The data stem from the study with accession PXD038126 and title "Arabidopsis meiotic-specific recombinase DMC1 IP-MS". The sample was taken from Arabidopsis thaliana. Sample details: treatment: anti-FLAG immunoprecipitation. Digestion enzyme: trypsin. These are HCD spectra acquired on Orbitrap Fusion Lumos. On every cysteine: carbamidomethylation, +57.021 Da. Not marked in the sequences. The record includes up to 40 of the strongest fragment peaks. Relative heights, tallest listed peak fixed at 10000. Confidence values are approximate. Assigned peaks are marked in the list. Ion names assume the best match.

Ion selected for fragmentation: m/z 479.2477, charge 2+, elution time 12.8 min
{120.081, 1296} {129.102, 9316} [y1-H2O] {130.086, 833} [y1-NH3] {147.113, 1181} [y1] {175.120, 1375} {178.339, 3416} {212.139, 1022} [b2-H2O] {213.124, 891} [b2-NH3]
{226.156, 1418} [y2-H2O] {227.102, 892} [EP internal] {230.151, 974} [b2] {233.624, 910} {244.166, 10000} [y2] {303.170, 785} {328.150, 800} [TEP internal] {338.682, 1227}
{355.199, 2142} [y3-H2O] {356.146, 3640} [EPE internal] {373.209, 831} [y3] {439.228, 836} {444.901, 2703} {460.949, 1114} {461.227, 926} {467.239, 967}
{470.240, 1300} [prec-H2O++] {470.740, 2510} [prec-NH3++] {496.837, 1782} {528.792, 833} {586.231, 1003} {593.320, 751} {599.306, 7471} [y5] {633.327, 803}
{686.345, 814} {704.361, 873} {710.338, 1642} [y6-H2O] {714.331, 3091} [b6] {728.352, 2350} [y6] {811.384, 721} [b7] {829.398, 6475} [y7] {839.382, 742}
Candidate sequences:
- KTEPEEPK - confident, 99%
Formula: C41H68N10O16
Calculated mass: 956.4815 Da
Backbone bonds with an ion: 6 of 7
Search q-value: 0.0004
Measured neutral mass: 956.481 Da